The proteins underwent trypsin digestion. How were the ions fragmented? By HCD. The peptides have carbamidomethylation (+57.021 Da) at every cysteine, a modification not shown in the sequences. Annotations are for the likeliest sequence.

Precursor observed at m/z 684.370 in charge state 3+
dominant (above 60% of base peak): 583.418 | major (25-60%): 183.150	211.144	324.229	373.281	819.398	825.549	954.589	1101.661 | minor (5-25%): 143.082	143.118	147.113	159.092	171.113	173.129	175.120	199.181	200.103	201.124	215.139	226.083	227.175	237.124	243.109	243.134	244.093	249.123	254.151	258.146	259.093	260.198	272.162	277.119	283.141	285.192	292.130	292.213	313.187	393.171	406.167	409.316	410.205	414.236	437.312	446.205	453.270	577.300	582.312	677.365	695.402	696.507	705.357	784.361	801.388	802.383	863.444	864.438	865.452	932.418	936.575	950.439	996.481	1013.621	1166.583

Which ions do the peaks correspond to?
147.113	y1
260.198	y2
373.281	y3
583.418	y5
292.213	y5 2+
696.507	y6
825.549	y7
954.589	y8
1101.661	y9
143.082	b2
200.103	b3
313.187	b4
414.236	b5
577.300	b6
705.357	b7
819.398	b8
950.439	b9
936.575	y8-H2O
801.388	b8-H2O
802.383	b8-NH3
285.192	a4
677.365	a7
143.118	int(GL-CO)
171.113	int(GL)
183.150	int(LP-CO)
199.181	int(II-CO)
211.144	int(LP)
215.139	int(LT)
227.175	int(II)
243.109	int(QN)
243.134	int(EL)
249.123	int(FE-CO)
254.151	int(GLT-H2O)
259.093	int(EE)
272.162	int(GLT)
277.119	int(FE)
292.130	int(YQ)
324.229	int(LPI)
437.312	int(LPII)
453.270	int(ELPI)

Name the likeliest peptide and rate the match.
  AAGLTYQNMFEELPIIIK	0.99

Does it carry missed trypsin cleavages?
No, none.

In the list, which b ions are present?
b2, b3, b4, b5, b6, b7, b8 and b9.

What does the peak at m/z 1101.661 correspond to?
The ion y9 accounts for m/z 1101.661: the last 9 residues (FEELPIIIK), charge 1+.